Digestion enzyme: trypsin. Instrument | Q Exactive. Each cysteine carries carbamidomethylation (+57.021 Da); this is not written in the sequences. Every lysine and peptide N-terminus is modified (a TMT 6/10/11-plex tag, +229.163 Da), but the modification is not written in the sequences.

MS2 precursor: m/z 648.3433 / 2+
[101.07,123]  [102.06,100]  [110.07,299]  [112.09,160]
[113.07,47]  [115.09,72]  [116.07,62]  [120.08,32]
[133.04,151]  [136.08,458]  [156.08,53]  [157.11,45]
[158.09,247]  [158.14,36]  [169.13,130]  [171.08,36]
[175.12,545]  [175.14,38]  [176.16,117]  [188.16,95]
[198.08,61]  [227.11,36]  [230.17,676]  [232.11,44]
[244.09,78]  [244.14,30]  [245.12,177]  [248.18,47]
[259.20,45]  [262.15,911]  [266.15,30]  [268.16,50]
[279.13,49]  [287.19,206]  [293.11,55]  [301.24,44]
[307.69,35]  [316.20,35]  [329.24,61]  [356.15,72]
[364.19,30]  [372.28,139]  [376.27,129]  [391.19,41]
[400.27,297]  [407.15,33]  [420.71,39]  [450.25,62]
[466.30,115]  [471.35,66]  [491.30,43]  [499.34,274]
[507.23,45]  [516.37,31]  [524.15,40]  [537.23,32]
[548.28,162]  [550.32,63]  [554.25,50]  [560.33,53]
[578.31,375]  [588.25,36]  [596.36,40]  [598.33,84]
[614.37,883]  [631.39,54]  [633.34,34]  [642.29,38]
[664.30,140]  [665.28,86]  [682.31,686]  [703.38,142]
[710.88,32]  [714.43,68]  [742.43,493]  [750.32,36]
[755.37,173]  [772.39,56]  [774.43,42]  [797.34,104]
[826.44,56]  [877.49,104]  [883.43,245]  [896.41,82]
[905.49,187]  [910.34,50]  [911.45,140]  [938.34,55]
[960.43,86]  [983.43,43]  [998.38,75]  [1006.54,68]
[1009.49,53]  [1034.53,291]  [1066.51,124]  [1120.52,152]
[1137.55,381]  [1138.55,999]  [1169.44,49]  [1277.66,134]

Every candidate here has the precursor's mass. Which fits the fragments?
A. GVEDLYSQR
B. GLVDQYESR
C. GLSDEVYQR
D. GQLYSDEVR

B, that is, GLVDQYESR. Ion matches (b and y): 4 for A, 15 for B, 5 for C and 3 for D.

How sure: 99%
Identified fragments:
m/z 262.15: y2
m/z 614.37: b4
m/z 682.31: y5
m/z 230.17: whole tag
m/z 175.12: y1
m/z 742.43: b5
m/z 136.08: immonium Y
m/z 400.27: b2
m/z 1034.53: b7
m/z 499.34: b3
m/z 158.09: y1-NH3
m/z 287.19: b1
m/z 905.49: b6
m/z 245.12: y2-NH3
m/z 112.09: immonium R-NH3
m/z 664.30: y5-H2O
m/z 372.28: a2
m/z 101.07: immonium Q
m/z 877.49: a6
m/z 797.34: y6
m/z 102.06: immonium E
m/z 665.28: y5-NH3
m/z 896.41: y7
m/z 244.09: DQ internal
m/z 714.43: a5
m/z 1006.54: a7
m/z 471.35: a3
m/z 293.11: YE internal
m/z 1009.49: y8
m/z 554.25: y4
m/z 157.11: y1-H2O
m/z 259.20: a1
m/z 391.19: y3
m/z 596.36: b4-H2O
m/z 407.15: DQY internal
m/z 537.23: y4-NH3
m/z 244.14: y2-H2O